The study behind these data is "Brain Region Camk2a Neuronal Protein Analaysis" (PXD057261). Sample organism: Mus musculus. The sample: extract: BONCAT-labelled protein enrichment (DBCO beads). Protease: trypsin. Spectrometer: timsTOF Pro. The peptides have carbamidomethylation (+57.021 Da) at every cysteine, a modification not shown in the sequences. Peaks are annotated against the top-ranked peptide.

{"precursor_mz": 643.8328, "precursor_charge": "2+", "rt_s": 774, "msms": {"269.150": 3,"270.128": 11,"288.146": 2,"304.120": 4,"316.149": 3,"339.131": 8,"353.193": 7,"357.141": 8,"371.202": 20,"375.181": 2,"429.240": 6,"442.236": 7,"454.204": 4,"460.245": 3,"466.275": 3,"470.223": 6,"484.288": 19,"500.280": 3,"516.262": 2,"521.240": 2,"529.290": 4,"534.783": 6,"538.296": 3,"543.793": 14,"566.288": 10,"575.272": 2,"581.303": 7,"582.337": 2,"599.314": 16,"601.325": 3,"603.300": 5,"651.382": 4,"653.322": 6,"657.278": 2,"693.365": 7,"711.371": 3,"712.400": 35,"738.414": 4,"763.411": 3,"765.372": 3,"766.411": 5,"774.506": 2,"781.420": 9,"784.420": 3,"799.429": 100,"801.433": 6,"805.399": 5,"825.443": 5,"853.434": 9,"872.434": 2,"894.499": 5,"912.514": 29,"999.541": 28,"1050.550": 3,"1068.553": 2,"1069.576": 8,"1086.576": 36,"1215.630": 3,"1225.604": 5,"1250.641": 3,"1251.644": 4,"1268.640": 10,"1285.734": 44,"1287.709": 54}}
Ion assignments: [(799.429, "y7"), (1086.576, "y10"), (712.400, "y6"), (912.514, "y8"), (999.541, "y9"), (371.202, "y3"), (484.288, "y4"), (599.314, "y5"), (543.793, "y10(2+)"), (781.420, "y7-H2O"), (357.141, "b4-H2O"), (581.303, "y5-H2O"), (353.193, "y3-H2O"), (534.783, "y10-H2O(2+)"), (470.223, "b5-H2O"), (894.499, "y8-H2O"), (1215.630, "y11"), (316.149, "int SLD"), (466.275, "y4-H2O"), (500.280, "y9(2+)"), (1068.553, "y10-H2O"), (575.272, "b6")]
Proposed sequence: AESSLSLDIHSK - confident, 99%
Modified residues: none | Molecular formula: C54H91N15O21 | Calculated monoisotopic mass: 1285.6514 Da | Precursor error: -0.3 ppm | Share of listed intensity explained: 56% | Backbone bonds with an ion: 9 of 11 | Protein match: Signal-induced proliferation-associated 1-like protein 1 (Sipa1l1, Q8C0T5) | Organism: Mus musculus | Residues the ladder does not order: H10-K12